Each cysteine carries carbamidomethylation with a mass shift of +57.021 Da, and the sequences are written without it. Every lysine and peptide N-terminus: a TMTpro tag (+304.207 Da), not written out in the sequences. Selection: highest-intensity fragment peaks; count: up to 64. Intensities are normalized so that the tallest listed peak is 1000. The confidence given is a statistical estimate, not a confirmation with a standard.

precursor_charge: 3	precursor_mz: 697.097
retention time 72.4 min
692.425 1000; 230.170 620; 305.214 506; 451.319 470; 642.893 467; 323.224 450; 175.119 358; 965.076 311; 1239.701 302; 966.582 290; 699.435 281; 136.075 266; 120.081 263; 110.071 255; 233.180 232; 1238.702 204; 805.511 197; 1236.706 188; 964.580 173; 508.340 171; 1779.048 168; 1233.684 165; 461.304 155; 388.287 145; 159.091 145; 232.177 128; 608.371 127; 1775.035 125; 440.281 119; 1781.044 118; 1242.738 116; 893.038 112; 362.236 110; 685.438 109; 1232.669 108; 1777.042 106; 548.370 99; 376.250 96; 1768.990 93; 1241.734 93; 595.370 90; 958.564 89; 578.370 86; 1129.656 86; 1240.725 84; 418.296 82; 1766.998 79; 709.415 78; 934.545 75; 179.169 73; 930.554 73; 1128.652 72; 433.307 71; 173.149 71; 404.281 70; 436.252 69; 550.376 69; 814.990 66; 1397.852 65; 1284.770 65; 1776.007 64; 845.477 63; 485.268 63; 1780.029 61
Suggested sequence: GVFTKE(+14.02)LPSGK
Probability: 85%
Alternatives: other - 15%
PTMs: methylation on E6
Monoisotopic mass: 2088.2765 Da
Matched intensity: 38%
Cleavages seen: 9 of 10
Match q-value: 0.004
Protein match: Peroxiredoxin-6 (PRDX6, P30041)
Protein's organism: Homo sapiens
Neutral mass: 2088.269 Da
Order not fixed by the main ion series: K5-E6
Peak annotations: y1 451.319 | y2 508.340 | y3 595.370 | y4 692.425 | y5 805.511 | y9++ 814.990 | b1 362.236 | b2 461.304 | b3 608.371 | b4 709.415 | b6 1284.770 | b6++ 642.893 | b7 1397.852 | b7++ 699.435 | y6-H2O 930.554 | a2 433.307 | immonium F 120.081 | tag ion 305.214

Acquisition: The biological source of the sample is Homo sapiens. Proteolysis was carried out with trypsin. These are HCD spectra acquired on Orbitrap Exploris 480.